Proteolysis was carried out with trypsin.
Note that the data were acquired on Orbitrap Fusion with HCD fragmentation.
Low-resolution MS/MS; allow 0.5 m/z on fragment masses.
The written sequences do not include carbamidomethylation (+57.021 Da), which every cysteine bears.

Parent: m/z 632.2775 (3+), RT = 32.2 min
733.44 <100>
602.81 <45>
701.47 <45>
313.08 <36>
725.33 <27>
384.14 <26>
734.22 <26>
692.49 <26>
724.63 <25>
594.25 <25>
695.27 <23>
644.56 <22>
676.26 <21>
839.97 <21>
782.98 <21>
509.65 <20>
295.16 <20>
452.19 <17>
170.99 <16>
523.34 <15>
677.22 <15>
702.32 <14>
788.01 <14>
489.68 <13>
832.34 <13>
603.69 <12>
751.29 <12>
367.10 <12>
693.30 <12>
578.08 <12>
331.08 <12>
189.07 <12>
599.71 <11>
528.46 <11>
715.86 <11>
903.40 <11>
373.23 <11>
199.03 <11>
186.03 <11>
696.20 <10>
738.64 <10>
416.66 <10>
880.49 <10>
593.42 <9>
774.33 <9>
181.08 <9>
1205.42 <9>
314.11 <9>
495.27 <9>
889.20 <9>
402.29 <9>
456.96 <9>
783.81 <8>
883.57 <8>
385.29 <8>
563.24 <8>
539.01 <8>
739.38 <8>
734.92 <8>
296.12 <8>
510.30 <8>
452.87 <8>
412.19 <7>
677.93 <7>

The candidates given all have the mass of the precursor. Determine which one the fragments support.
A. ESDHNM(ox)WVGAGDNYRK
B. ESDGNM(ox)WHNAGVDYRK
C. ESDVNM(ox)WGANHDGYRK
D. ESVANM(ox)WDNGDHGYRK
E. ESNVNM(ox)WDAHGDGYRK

ESNVNM(ox)WDAHGDGYRK, labeled E. Matched b and y ions: 5 for A, 2 for B, 7 for C, 6 for D and 14 for E.

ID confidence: 99%
Peaks accounted for:
189.07 a2
199.03 b2-H2O
313.08 b3-H2O
331.08 b3
402.29 y10+++ or a4
412.19 b4-H2O
416.66 y7++
452.19 y8++
509.65 y9++
523.34 y4
602.81 y10++
676.26 y11++
677.93 b12-H2O++
695.27 y6
696.20 y6 iso1
733.44 y12++
782.98 y13++
832.34 y7
839.97 y14++
883.57 y15++
903.40 y8